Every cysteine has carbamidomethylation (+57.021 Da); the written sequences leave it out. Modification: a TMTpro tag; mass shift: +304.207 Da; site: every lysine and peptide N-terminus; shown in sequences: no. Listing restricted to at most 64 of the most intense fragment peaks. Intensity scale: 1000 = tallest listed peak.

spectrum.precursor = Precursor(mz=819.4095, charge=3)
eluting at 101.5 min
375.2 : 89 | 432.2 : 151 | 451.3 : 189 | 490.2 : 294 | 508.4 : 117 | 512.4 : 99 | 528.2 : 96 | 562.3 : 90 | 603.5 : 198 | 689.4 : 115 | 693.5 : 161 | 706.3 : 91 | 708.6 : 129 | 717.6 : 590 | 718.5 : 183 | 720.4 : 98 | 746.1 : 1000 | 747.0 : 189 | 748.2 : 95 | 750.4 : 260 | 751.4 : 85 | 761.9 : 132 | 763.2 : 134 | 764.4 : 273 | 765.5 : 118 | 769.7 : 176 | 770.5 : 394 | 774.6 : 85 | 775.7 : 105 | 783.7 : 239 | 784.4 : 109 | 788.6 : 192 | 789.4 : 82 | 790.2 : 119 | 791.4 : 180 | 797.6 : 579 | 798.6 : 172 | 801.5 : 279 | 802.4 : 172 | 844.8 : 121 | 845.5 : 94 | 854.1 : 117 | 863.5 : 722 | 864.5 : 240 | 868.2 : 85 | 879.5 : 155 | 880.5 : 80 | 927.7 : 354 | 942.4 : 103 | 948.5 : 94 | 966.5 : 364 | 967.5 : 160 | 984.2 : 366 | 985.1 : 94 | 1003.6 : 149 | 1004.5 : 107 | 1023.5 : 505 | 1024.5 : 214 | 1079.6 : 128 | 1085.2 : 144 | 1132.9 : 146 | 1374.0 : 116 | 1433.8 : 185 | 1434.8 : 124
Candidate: QEMAVCPEQLSEFLDSLR
Posterior probability: 99%
Competing matches: nothing close
Mods: only the fixed ones | Theoretical neutral mass: 2455.2048 Da | Precursor mass error: +0.8 ppm | Explained intensity: 61% | Backbone bonds with an ion: 13 of 17 | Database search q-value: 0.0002 | Protein's organism: Homo sapiens
Fragment matches:
375.2 : 89 "y3+" | 432.2 : 151 "none" | 451.3 : 189 "none" | 490.2 : 294 "y4+" | 508.4 : 117 "none" | 512.4 : 99 "none" | 528.2 : 96 "none" | 562.3 : 90 "b2+" | 603.5 : 198 "y5+" | 689.4 : 115 "b9++" | 693.5 : 161 "b3+" | 706.3 : 91 "none" | 708.6 : 129 "none" | 717.6 : 590 "y12++" | 718.5 : 183 "none" | 720.4 : 98 "none" | 746.1 : 1000 "b10++" | 747.0 : 189 "none" | 748.2 : 95 "none" | 750.4 : 260 "y6+" | 751.4 : 85 "y6+ isotope" | 761.9 : 132 "none" | 763.2 : 134 "none" | 764.4 : 273 "b4+" | 765.5 : 118 "b4+ isotope" | 769.7 : 176 "none" | 770.5 : 394 "none" | 774.6 : 85 "none" | 775.7 : 105 "none" | 783.7 : 239 "none" | 784.4 : 109 "none" | 788.6 : 192 "none" | 789.4 : 82 "none" | 790.2 : 119 "none" | 791.4 : 180 "none" | 797.6 : 579 "y13++" | 798.6 : 172 "none" | 801.5 : 279 "none" | 802.4 : 172 "none" | 844.8 : 121 "none" | 845.5 : 94 "b5-H2O+" | 854.1 : 117 "b12++" | 863.5 : 722 "b5+" | 864.5 : 240 "b5+ isotope" | 868.2 : 85 "none" | 879.5 : 155 "y7+" | 880.5 : 80 "y7+ isotope" | 927.7 : 354 "b13++" | 942.4 : 103 "none" | 948.5 : 94 "none" | 966.5 : 364 "y8+" | 967.5 : 160 "y8+ isotope" | 984.2 : 366 "b14++" | 985.1 : 94 "none" | 1003.6 : 149 "none" | 1004.5 : 107 "none" | 1023.5 : 505 "b6+" | 1024.5 : 214 "b6+ isotope" | 1079.6 : 128 "y9+" | 1085.2 : 144 "b16++" | 1132.9 : 146 "none" | 1374.0 : 116 "none" | 1433.8 : 185 "y12+" | 1434.8 : 124 "y12+ isotope"

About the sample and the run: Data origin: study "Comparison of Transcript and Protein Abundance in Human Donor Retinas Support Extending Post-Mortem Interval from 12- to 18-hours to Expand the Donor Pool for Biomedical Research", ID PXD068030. The sample under study is from Homo sapiens. Experimental condition: material: retina (macular punch inferior to fovea); mixed in multiplex: post-mortem interval 12 h and 18 h, 7 donors; fraction: high pH fraction 27% acetonitrile. Peptides were produced with trypsin as the protease. The peptide ions were fragmented by CID; the mass spectrometer was Orbitrap Eclipse. Fragment tolerance: 0.5 m/z.